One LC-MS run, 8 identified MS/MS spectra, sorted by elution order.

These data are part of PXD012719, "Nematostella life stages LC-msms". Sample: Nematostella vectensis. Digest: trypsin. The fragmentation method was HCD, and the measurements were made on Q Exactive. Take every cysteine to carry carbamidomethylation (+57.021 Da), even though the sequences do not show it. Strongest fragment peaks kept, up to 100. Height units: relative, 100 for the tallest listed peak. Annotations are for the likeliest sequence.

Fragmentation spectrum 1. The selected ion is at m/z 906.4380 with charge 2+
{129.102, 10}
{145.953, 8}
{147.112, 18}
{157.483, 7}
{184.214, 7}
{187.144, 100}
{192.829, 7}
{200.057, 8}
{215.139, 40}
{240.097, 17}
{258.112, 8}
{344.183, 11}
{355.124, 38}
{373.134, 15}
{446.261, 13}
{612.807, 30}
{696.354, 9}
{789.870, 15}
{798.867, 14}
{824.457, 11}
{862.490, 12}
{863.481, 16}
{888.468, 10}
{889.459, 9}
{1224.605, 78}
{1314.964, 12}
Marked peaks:
- y(1), 147.112
- y(4), 446.261
- y(6), 696.354
- y(7), 824.457
- y(11), 1224.605
- y(11)(2+), 612.807
- y(14)(2+), 798.867
- b(2), 215.139
- b(3), 344.183
- y(1)-18, 129.102
- y(14)-18(2+), 789.870
- a(2), 187.144
- int(EQD-18), 355.124
- int(EQD), 373.134
Proposed peptide: TIEQDPTSDKSYGELK at M+1
How sure: high
Other possibilities: none
Share of listed intensity explained: 77%
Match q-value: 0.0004

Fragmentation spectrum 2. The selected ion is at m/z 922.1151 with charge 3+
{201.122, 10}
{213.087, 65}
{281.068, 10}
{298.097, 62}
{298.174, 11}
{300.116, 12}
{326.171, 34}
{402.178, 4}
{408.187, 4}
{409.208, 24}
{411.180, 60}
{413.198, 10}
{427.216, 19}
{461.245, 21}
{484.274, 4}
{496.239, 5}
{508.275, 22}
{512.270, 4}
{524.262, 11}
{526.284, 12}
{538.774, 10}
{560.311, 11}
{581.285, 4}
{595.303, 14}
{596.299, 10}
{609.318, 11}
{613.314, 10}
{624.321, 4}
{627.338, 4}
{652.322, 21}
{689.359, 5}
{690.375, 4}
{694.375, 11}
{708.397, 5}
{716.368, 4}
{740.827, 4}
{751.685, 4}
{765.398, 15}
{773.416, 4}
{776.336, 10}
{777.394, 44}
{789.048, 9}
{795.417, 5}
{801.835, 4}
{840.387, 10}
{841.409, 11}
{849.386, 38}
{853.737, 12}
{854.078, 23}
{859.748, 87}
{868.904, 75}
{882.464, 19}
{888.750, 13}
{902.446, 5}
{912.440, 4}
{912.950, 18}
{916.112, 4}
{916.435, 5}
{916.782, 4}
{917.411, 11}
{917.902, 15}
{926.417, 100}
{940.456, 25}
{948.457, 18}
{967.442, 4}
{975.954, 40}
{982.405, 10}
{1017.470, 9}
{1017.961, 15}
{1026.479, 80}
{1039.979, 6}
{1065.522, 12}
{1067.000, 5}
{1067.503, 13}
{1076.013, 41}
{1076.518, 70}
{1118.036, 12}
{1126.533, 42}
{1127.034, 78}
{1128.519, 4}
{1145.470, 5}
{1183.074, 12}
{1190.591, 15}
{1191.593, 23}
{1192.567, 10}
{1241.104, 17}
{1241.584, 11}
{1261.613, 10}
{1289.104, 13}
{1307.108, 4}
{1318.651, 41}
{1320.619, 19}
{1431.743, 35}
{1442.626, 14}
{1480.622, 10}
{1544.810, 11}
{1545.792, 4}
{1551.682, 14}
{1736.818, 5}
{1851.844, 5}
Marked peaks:
- y(5), 461.245
- y(6), 560.311
- y(7), 689.359
- y(8), 849.386
- y(9), 948.457
- y(10)(2+), 538.774
- y(11), 1191.593
- y(11)(2+), 596.299
- y(12), 1320.619
- y(13)(2+), 740.827
- y(14), 1551.682
- y(14)(2+), 776.336
- y(15)(2+), 840.387
- y(16), 1736.818
- y(16)(2+), 868.904
- y(17), 1851.844
- y(17)(2+), 926.417
- y(18)(2+), 975.954
- y(19)(2+), 1026.479
- y(20)(2+), 1076.013
- y(21)(2+), 1126.533
- y(22)(2+), 1183.074
- y(24)(2+), 1289.104
- y(24)(3+), 859.748
- y(25)(3+), 888.750
- b(5), 512.270
- b(6), 613.314
- y(17)-18(2+), 917.411
- y(17)-17(2+), 917.902
- y(18)-17(2+), 967.442
- y(19)-18(2+), 1017.470
- y(19)-17(2+), 1017.961
- y(20)-18(2+), 1067.000
- y(20)-17(2+), 1067.503
- y(21)-17(2+), 1118.036
- b(6)-18, 595.303
- b(7)-18, 694.375
- b(8)-18, 795.417
- a(5), 484.274
- prec-17(3+), 916.112
- int(SPD), 300.116
- int(PDL), 326.171
- int(SPDL), 413.198
- int(PDLT), 427.216
- int(PDLTV), 526.284
- y(20)(2+) isotope, 1076.518
- y(21)(2+) isotope, 1127.034
Proposed peptide: VSPDLTVTVN(deam)GKACEDKVCEVSGAAR at M+1
How sure: high
Other possibilities: none
Share of listed intensity explained: 58%

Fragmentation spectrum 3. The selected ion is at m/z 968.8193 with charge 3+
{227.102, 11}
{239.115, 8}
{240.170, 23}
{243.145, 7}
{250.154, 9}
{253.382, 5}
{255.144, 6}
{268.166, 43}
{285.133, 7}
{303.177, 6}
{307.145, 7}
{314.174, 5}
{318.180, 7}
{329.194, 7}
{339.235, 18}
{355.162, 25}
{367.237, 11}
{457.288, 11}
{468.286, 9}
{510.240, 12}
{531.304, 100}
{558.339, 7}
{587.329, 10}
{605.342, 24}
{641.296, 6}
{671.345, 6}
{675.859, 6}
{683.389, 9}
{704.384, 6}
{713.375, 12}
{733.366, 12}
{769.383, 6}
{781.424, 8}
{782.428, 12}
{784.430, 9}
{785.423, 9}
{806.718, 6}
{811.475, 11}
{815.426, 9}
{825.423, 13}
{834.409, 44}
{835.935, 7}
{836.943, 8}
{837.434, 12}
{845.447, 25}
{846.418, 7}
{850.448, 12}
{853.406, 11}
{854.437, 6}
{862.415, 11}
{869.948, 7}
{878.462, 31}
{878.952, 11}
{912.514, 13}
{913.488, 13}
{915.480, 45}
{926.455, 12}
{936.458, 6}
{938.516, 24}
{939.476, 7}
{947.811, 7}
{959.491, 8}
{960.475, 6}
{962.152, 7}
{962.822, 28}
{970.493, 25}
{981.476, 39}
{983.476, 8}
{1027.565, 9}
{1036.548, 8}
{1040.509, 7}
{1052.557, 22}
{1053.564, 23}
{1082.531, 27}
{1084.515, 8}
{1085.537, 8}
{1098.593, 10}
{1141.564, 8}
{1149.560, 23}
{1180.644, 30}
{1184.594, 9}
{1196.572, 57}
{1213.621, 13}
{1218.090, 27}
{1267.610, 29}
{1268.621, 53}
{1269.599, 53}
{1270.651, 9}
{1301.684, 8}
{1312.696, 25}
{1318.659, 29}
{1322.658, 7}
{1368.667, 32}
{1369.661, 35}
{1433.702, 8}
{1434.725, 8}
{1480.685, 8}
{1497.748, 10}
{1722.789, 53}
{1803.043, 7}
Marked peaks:
- y(4), 531.304
- y(6), 733.366
- y(7), 834.409
- y(8), 981.476
- y(9), 1082.531
- y(10), 1196.572
- y(11), 1267.610
- y(12), 1368.667
- y(15), 1722.789
- y(20)(2+), 1149.560
- y(21)(2+), 1218.090
- y(22)(2+), 1268.621
- b(3), 268.166
- b(4), 367.237
- b(5), 468.286
- b(6), 605.342
- b(6)(2+), 303.177
- b(8), 825.423
- b(9), 938.516
- b(10), 1052.557
- b(11), 1180.644
- b(20)(2+), 1085.537
- y(15)-17(2+), 853.406
- b(3)-18, 250.154
- b(6)-18, 587.329
- b(16)-17(2+), 845.447
- a(3), 240.170
- prec-18(3+), 962.152
- int(PE), 227.102
- int(TH), 239.115
- int(NK), 243.145
- int(PEQ), 355.162
- b(10) isotope, 1053.564
- y(12) isotope, 1369.661
Proposed peptide: GPIVTHGYLNKPEQTANTFTSDGWLR at M+2
How sure: very high
Other possibilities: none
Share of listed intensity explained: 54%
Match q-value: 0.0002

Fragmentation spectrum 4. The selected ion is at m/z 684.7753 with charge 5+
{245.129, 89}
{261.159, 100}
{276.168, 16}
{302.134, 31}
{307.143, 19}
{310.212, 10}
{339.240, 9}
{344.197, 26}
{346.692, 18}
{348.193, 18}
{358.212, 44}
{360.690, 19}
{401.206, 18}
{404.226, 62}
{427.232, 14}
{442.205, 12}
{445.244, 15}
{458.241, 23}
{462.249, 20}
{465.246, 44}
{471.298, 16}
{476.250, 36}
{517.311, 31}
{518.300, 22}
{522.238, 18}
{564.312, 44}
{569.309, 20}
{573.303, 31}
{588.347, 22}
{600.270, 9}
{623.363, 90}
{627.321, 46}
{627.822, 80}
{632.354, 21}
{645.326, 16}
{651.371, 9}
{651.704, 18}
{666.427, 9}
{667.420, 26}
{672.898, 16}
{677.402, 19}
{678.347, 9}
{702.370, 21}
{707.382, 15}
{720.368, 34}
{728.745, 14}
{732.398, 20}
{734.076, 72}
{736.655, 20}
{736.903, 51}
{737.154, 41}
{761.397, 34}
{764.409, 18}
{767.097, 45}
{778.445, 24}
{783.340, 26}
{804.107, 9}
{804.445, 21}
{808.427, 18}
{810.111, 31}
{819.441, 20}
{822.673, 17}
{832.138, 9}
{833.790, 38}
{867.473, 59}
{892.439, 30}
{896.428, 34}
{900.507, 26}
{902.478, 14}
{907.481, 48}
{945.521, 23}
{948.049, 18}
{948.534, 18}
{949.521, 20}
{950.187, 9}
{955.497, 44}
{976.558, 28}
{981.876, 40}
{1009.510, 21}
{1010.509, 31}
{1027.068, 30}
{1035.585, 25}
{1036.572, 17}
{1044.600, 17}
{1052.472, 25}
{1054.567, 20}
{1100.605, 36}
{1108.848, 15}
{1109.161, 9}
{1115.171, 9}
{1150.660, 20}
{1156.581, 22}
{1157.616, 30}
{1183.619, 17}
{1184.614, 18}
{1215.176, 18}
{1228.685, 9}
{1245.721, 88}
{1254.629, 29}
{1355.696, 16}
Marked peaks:
- y(4), 465.246
- y(5), 564.312
- y(6), 677.402
- y(7), 778.445
- y(8), 907.481
- y(9), 1035.585
- y(9)(2+), 518.300
- y(11), 1245.721
- y(11)(2+), 623.363
- y(12)(2+), 672.898
- y(17)(2+), 948.049
- y(17)(3+), 632.354
- y(18)(2+), 976.558
- y(18)(3+), 651.371
- y(19)(2+), 1027.068
- y(20)(2+), 1100.605
- y(20)(3+), 734.076
- y(21)(3+), 767.097
- y(22)(3+), 810.111
- y(23)(3+), 833.790
- y(24)(3+), 867.473
- y(25)(3+), 900.507
- y(26)(3+), 949.521
- y(27)(3+), 981.876
- b(2), 261.159
- b(3), 348.193
- b(4), 476.250
- b(5), 573.303
- b(6), 720.368
- b(7), 819.441
- y(8)-18(2+), 445.244
- y(11)-17, 1228.685
- b(4)-18, 458.241
- b(6)-18, 702.370
- b(8)-18, 902.478
- b(22)-18(2+), 1183.619
- int(PF), 245.129
- int(TAE), 302.134
- int(LVP), 310.212
- int(PLK), 339.240
- int(PFV), 344.197
- int(VTAE), 401.206
- int(PFVTAE), 645.326
- y(18)(3+) isotope, 651.704
Proposed peptide: FLSQPFVTAEVFTGHDGKLVPLKETIVGFNK at M+1
How sure: very high
Other possibilities: none
Share of listed intensity explained: 53%
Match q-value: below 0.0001

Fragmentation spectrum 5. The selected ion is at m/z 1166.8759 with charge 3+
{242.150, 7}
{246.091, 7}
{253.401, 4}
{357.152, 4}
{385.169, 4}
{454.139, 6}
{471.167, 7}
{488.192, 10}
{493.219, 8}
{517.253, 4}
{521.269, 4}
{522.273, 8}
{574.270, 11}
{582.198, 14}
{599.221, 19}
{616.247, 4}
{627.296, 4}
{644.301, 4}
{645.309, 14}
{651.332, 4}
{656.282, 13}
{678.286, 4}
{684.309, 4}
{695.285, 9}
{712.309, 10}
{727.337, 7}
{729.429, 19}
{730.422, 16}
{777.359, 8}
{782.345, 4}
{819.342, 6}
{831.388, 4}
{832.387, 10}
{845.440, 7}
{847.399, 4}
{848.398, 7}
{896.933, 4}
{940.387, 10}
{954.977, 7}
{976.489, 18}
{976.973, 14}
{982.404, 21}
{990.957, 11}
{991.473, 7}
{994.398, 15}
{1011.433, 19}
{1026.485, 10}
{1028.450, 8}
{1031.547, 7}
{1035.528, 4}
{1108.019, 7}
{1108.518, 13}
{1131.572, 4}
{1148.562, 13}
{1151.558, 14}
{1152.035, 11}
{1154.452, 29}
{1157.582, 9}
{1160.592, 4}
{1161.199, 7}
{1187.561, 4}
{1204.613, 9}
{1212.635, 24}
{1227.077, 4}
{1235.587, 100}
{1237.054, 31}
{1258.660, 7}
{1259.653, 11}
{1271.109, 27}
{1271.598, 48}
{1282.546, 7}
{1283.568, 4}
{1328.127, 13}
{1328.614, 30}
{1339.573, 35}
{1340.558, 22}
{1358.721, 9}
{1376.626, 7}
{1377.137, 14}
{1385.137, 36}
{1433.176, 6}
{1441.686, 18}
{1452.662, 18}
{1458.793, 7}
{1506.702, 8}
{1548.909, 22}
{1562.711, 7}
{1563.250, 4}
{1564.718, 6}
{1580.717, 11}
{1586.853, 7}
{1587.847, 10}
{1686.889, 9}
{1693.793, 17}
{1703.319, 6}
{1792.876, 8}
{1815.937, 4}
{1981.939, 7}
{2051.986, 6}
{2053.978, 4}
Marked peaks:
- y(4), 493.219
- y(5), 656.282
- y(6), 819.342
- y(7), 982.404
- y(9), 1154.452
- y(10), 1282.546
- y(11), 1339.573
- y(12), 1452.662
- y(13), 1580.717
- y(14), 1693.793
- y(14)(2+), 847.399
- y(15), 1792.876
- y(15)(2+), 896.933
- y(17)(2+), 990.957
- y(18), 2051.986
- y(18)(2+), 1026.485
- y(19)(2+), 1108.019
- y(20)(2+), 1151.558
- y(22)(2+), 1235.587
- y(23)(2+), 1271.109
- y(24)(2+), 1328.127
- y(25)(2+), 1385.137
- y(26)(2+), 1441.686
- y(28)(2+), 1562.711
- b(5), 488.192
- b(6), 616.247
- b(10), 1028.450
- b(13), 1283.568
- y(13)-17(2+), 782.345
- y(22)-17(2+), 1227.077
- y(25)-17(2+), 1376.626
- y(26)-17(2+), 1433.176
- b(5)-17, 471.167
- b(6)-17, 599.221
- b(7)-17, 712.309
- b(9)-17, 940.387
- b(10)-17, 1011.433
- int(QL), 242.150
- int(MN), 246.091
- int(NNQ), 357.152
- y(19)(2+) isotope, 1108.518
- y(25)-17(2+) isotope, 1377.137
Proposed peptide: GAMNNQLNNAPASYAGMVLQLGKGDYYYACSR at M+1
How sure: very high
Other possibilities: none
Share of listed intensity explained: 50%
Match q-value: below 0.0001

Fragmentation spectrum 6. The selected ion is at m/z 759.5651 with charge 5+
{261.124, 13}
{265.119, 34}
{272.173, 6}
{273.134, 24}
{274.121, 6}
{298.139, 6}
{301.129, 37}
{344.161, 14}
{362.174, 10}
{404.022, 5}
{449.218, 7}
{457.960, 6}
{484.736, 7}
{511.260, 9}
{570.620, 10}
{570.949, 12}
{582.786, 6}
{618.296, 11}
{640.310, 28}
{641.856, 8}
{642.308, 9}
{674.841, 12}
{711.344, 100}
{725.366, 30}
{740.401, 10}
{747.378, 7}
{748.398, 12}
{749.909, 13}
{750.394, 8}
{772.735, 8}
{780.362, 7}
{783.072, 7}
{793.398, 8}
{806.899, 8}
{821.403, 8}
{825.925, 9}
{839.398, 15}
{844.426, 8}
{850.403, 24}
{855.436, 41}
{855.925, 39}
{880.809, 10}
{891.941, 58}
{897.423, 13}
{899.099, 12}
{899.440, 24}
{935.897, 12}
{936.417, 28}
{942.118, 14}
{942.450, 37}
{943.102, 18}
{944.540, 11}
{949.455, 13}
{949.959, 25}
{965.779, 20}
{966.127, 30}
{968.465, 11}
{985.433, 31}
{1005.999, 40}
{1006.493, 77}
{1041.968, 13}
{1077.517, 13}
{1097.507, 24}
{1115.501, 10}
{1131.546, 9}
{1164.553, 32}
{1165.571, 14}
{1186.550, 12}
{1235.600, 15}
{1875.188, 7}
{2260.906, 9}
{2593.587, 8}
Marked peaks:
- y(6), 747.378
- y(8), 949.455
- y(9), 1006.493
- y(10), 1077.517
- y(11), 1164.553
- y(11)(2+), 582.786
- y(12), 1235.600
- y(12)(2+), 618.296
- y(13)(2+), 674.841
- y(14)(2+), 725.366
- y(15)(2+), 806.899
- y(16)(2+), 855.436
- y(16)(3+), 570.620
- y(25)(3+), 899.099
- y(26)(3+), 942.118
- y(27)(3+), 965.779
- b(2), 301.129
- b(4), 511.260
- b(5), 640.310
- b(6), 711.344
- b(7), 897.423
- b(7)(2+), 449.218
- b(8), 968.465
- b(8)(2+), 484.736
- b(9), 1097.507
- b(16)(2+), 935.897
- b(17)(2+), 985.433
- b(18)(2+), 1041.968
- a(2), 273.134
- int(YP), 261.124
- int(YT), 265.119
- y(16)(3+) isotope, 570.949
- y(25)(3+) isotope, 899.440
- y(26)(3+) isotope, 942.450
Proposed peptide: HYPIEAWAEFASEHSDVLPYTIASAGMADKDLEK at M+2
How sure: very high
Other possibilities: none
Share of listed intensity explained: 59%
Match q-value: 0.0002

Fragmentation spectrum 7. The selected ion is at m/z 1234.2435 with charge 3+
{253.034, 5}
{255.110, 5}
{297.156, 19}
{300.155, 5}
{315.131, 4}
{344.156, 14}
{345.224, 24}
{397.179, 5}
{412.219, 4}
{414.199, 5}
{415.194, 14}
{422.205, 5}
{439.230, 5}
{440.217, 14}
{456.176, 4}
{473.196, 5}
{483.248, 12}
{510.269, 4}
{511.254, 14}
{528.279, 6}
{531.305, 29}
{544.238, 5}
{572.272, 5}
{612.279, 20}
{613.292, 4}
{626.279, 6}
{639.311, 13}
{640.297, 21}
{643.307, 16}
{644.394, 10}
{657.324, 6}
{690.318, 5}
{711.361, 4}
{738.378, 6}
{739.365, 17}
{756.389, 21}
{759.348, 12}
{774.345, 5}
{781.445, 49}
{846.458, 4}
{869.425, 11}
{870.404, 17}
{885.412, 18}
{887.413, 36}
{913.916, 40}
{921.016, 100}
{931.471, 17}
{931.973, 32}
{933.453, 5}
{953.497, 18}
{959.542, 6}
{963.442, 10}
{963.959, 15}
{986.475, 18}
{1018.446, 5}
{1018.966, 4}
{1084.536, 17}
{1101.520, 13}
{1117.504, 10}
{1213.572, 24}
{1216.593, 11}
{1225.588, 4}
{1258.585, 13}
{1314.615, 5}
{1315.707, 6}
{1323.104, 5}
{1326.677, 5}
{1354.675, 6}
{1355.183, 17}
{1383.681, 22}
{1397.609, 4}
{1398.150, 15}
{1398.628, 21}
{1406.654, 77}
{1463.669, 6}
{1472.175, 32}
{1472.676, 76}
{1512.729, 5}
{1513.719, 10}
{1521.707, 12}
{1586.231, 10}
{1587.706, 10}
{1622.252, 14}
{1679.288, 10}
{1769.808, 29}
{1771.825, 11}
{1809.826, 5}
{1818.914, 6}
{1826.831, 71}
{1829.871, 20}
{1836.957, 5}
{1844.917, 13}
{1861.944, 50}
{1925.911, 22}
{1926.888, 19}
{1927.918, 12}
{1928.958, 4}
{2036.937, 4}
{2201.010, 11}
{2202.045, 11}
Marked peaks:
- y(3), 345.224
- y(4), 531.305
- y(5), 644.394
- y(6), 781.445
- y(8), 953.497
- y(9), 1084.536
- y(10), 1213.572
- y(11), 1326.677
- y(12), 1383.681
- y(13), 1512.729
- y(15), 1769.808
- y(15)(2+), 885.412
- y(16), 1826.831
- y(16)(2+), 913.916
- y(17), 1925.911
- y(17)(2+), 963.442
- y(19), 2201.010
- y(21)(2+), 1258.585
- y(24)(2+), 1406.654
- y(25)(2+), 1472.175
- y(26)(2+), 1521.707
- y(27)(2+), 1586.231
- b(6), 528.279
- b(7), 657.324
- b(8), 756.389
- y(16)-17, 1809.826
- y(18)-17, 2036.937
- y(18)-17(2+), 1018.966
- y(24)-17(2+), 1398.150
- y(25)-17(2+), 1463.669
- b(5)-18, 439.230
- b(5)-17, 440.217
- b(6)-18, 510.269
- b(6)-17, 511.254
- b(7)-18, 639.311
- b(7)-17, 640.297
- b(8)-18, 738.378
- b(8)-17, 739.365
- b(9)-18, 869.425
- b(9)-17, 870.404
- int(PAQ), 297.156
- int(AEV), 300.155
- int(NAE), 315.131
- int(AGTN), 344.156
- int(NAEV), 414.199
- int(PAQWE), 612.279
- int(PAQWEF), 759.348
- y(25)(2+) isotope, 1472.676
- y(13) isotope, 1513.719
Proposed peptide: IAGTNAEVMPAQWEFQVGPCEGIEMGDHLWVAR at M+2
How sure: very high
Other possibilities: none
Share of listed intensity explained: 59%
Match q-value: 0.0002

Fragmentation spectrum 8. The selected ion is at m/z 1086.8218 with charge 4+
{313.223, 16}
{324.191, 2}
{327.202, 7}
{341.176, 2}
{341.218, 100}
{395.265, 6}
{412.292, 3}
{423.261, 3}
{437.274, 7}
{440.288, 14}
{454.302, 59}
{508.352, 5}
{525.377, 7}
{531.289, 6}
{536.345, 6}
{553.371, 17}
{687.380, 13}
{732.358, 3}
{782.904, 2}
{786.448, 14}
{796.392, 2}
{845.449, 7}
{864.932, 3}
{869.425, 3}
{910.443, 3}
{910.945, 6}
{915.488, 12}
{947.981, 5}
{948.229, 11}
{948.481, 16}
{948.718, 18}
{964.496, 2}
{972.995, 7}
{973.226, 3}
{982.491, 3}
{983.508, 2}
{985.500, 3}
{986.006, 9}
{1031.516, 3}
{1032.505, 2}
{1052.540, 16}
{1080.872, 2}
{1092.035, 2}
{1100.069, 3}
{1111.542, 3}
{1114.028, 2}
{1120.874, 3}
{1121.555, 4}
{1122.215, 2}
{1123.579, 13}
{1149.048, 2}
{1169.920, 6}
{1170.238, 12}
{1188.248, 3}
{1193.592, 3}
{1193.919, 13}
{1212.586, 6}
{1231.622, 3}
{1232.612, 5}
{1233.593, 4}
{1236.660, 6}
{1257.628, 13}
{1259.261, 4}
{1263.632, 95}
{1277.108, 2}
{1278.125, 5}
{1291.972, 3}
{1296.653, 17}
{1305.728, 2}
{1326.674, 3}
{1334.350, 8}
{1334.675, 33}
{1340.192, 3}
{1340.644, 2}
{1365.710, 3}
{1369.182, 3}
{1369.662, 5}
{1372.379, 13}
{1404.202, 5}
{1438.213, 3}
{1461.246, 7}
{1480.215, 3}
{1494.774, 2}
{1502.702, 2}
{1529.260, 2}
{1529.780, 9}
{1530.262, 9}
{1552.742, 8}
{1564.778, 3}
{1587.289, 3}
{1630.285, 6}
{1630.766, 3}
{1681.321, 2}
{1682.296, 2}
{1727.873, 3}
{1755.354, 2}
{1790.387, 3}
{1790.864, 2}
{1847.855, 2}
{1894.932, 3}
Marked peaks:
- y(4), 531.289
- y(6), 687.380
- y(7), 786.448
- y(8), 915.488
- y(9), 1052.540
- y(10), 1123.579
- y(11), 1236.660
- y(12), 1365.710
- y(14)(2+), 782.904
- y(15), 1727.873
- y(17)(2+), 985.500
- y(21)(2+), 1232.612
- y(24)(2+), 1404.202
- y(26)(2+), 1529.260
- y(28)(2+), 1630.285
- y(29)(3+), 1120.874
- y(30)(3+), 1169.920
- y(31)(3+), 1193.592
- y(33)(2+), 1894.932
- y(33)(3+), 1263.632
- y(34)(3+), 1296.653
- y(35)(3+), 1334.350
- b(3), 341.218
- b(4), 454.302
- b(5), 553.371
- b(3)-17, 324.191
- b(4)-17, 437.274
- b(5)-17, 536.345
- a(3), 313.223
- a(5), 525.377
- y(17)(2+) isotope, 986.006
- y(31)(3+) isotope, 1193.919
- y(35)(3+) isotope, 1334.675
Proposed peptide: NLLLVPIAFTSDHIETLHELDIEYAQELAHEVGVENIR at M+3
How sure: very high
Other possibilities: none
Share of listed intensity explained: 62%
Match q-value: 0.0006